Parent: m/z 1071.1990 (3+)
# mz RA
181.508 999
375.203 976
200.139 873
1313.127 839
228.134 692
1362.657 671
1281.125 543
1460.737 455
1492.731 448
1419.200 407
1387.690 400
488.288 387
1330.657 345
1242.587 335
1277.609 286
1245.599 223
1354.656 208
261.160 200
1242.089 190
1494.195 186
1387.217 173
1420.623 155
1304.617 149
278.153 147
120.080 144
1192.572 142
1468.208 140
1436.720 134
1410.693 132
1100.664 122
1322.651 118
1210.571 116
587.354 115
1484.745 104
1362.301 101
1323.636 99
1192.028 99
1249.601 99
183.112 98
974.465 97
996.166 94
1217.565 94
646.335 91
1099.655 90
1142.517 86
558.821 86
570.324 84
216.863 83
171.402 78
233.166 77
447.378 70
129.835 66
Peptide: NIFLVAATLRPETM(ox)FGQTNC(cam)WVRPDMK, probability 90%
Modifications: oxidation on M14 and carbamidomethylation on C20
Elemental formula: C142H223N39O40S3
Calculated mass: 3210.5777 Da
Bonds covered: 9 of 26
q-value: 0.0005
Protein: Leucine--tRNA ligase, cytoplasmic (LARS1, Q9P2J5)
Location: 286-312
Observed mass: 3210.575 Da
Order taken from the database: N1-I2, T8-R10, P11-V22, R23-D25, M26-K27
Peak assignments:
120.080 imm F
200.139 a2
228.134 b2
233.166 internal IF-CO
261.160 internal IF
278.153 y2
375.203 b3
488.288 b4
570.324 b5-NH3
587.354 b5
646.335 y5
1099.655 b10
1100.664 b10 iso1
1242.089 y20 2+
1242.587 y20 2+ iso1
1245.599 y21-CH4SO 2+
1277.609 y21 2+
1281.125 y22-CH4SO 2+
1304.617 y22-NH3 2+
1313.127 y22 2+
1330.657 y23-CH4SO 2+
1362.657 y23 2+
1410.693 y24-NH3 2+
1419.200 y24 2+
1460.737 y25-CH4SO 2+
1492.731 y25 2+

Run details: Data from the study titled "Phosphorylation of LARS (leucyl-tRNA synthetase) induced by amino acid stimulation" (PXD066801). Biological source: Homo sapiens. Sample conditions: strain: HEK293T; material: cells; genotype: overexpression of FLAG-tagged LARS; extract: anti-FLAG affinity purification, in-gel digest of LARS band. Digest: trypsin. Recorded on Orbitrap Eclipse.